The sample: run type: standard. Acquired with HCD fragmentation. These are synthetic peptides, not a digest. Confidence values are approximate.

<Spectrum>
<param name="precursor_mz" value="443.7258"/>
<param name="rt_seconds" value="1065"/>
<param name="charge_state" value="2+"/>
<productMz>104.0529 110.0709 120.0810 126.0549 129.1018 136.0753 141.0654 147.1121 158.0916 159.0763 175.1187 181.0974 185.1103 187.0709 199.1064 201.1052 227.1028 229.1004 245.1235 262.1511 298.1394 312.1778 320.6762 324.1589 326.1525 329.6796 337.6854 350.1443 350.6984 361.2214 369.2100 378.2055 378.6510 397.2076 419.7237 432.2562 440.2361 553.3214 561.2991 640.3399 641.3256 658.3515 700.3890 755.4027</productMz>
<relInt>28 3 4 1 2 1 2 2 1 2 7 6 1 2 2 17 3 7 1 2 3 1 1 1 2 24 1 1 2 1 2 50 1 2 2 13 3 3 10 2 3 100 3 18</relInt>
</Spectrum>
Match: MPPEAVSR (99%)
PTMs: none
Calculated mass: 885.4378 Da
Share of listed intensity explained: 86%
Order not shown by the fragments: none
Marked peaks:
M immonium 104.0529
y(1)-NH3 158.0916
y(1) 175.1187
PE-CO internal 199.1064
a(2) 201.1052
PE internal 227.1028
b(2) 229.1004
y(2)-NH3 245.1235
y(2) 262.1511
PEA internal 298.1394
y(6)-H2O++ 320.6762
b(3) 326.1525
y(6)++ 329.6796
y(3) 361.2214
y(7)++ 378.2055
PEAV internal 397.2076
y(4) 432.2562
y(5) 561.2991
y(6)-H2O 640.3399
y(6)-NH3 641.3256
y(6) 658.3515
y(7) 755.4027